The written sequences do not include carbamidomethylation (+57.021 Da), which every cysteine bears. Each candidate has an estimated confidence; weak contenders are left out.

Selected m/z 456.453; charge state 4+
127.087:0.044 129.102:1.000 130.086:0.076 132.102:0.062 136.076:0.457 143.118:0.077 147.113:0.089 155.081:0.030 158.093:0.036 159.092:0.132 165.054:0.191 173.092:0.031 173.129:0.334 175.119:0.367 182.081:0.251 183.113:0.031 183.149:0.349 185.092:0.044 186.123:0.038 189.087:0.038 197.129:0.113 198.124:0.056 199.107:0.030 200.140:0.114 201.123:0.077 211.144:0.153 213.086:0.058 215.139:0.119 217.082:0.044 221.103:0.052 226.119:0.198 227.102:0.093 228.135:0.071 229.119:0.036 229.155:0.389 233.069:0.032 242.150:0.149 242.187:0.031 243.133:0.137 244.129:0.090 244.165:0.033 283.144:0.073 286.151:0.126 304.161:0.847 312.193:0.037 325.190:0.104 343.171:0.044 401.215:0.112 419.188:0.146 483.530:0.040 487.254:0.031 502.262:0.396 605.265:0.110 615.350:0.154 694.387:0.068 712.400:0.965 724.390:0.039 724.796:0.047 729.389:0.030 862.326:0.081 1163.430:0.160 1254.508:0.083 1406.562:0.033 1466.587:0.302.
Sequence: IKDPDAAKPEDWDER with a calcium ion in place of two protons (+37.947 Da); the site is not settled
Confidence in the match: fairly confident, 90%
Other candidates: none
Protein: Calreticulin (Calr, P14211)
Position in protein: 208-222
Fragment assignments:
158.093  y1-NH3
159.092  W immonium
175.119  y1
242.187  b2
286.151  y2-H2O
304.161  y2
419.188  y3
605.265  y4
724.796  y12-H2O^2
1254.508  y10
1466.587  y12

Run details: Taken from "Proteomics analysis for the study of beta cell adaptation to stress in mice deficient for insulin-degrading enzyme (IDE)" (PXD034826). The sample analysed here came from Mus musculus. Sample details: strain: NOD; material: pancreatic islets. The digestion used trypsin. Instrument = timsTOF. Fragment m/z values are singly charged equivalents where a charge could be assigned, and as recorded otherwise.